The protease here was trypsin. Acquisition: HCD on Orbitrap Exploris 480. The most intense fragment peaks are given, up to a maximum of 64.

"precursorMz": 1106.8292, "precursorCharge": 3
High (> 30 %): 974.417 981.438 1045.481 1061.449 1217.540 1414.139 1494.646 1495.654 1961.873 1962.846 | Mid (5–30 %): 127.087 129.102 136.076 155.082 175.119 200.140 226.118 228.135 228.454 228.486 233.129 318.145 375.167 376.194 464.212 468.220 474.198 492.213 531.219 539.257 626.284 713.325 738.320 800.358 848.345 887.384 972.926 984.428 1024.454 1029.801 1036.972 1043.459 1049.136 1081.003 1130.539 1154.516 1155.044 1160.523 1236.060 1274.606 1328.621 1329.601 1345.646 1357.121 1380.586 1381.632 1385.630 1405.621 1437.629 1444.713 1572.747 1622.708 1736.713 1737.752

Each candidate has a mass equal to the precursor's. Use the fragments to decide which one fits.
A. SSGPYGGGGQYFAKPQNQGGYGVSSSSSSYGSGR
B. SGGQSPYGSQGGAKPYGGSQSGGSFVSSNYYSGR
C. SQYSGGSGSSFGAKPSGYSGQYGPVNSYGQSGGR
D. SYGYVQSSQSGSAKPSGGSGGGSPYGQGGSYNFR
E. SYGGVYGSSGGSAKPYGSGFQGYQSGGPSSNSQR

SSGPYGGGGQYFAKPQNQGGYGVSSSSSSYGSGR, option A.

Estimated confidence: confident
Fragment matches: {"GP-CO internal": 127.087, "imm(Y)": 136.076, "GP internal": 155.082, "y1": 175.119, "AK internal": 200.140, "PQ internal": 226.118, "GPY internal": 318.145, "GPYG internal": 375.167, "y4": 376.194, "a5": 464.212, "PQNQ internal": 468.220, "b5-H2O": 474.198, "b5": 492.213, "y11^2": 531.219, "y5": 539.257, "y6": 626.284, "y7": 713.325, "y8": 800.358, "b10": 848.345, "y9": 887.384, "y20-NH3^2": 972.926, "y10": 974.417, "y20^2": 981.438, "y31^3": 1029.801, "y21-NH3^2": 1036.972, "y11-H2O": 1043.459, "y21^2": 1045.481, "y11": 1061.449, "y22^2": 1081.003, "y23^2": 1154.516, "y12": 1160.523, "y13": 1217.540, "y24^2": 1236.060, "y26^2": 1328.621, "y27^2": 1357.121, "y14": 1380.586, "b29-H2O^2": 1381.632, "y28^2": 1385.630, "y29-NH3^2": 1405.621, "y29^2": 1414.139, "y15": 1437.629, "y16": 1494.646, "y30^2": 1495.654, "y17": 1622.708, "y18": 1736.713, "y20": 1961.873}